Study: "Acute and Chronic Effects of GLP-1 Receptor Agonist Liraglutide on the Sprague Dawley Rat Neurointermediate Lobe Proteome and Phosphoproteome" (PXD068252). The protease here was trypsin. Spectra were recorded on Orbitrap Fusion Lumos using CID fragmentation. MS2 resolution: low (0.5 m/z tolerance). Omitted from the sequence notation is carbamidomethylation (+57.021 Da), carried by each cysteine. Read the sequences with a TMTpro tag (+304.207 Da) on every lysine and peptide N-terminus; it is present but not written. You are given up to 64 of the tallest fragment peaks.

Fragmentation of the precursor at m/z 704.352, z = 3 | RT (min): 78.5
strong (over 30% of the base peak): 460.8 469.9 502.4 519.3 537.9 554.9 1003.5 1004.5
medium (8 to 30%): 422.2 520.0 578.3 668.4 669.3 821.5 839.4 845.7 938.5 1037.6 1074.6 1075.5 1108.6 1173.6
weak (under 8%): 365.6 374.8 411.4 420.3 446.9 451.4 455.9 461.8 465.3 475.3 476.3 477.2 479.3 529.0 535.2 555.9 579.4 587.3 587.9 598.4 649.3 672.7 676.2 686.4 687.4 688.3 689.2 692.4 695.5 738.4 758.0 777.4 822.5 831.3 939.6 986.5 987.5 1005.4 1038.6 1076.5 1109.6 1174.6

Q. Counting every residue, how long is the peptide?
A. A total of 15 residues.

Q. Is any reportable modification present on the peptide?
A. None to report.

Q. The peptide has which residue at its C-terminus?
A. R, arginine.

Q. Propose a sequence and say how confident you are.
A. CICTVVAPEQNLCSR (confidence 99%)

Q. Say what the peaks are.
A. y3 at 422.2, y4 at 535.2, y5 at 649.3, y6 at 777.4, y8 at 1003.5, y8^2 at 502.4, y9 at 1074.6, y9^2 at 537.9, y10 at 1173.6, y10^2 at 587.3, b1 at 465.3, b2 at 578.3, b3 at 738.4, b4 at 839.4, b5 at 938.5, b5^2 at 469.9, b6 at 1037.6, b6^2 at 519.3, b7 at 1108.6, b7^2 at 554.9, b12^2 at 845.7, b4-18 at 821.5, b2 iso1 at 579.4, b4-18 iso1 at 822.5, b5 iso1 at 939.6, y8 iso1 at 1004.5, b6 iso1 at 1038.6, y9 iso1 at 1075.5, b7 iso1 at 1109.6, y10 iso1 at 1174.6

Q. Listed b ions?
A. b1, b2, b3, b4, b5, b6, b7 and b12.

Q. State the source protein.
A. Noelin-3 (Olfm3, P63057), residues 65 to 79.

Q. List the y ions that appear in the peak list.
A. y3, y4, y5, y6, y8, y9 and y10.

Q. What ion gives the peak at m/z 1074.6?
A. The peak at m/z 1074.6 is assigned to y9, which represents the last 9 residues (APEQNLCSR), charge 1+.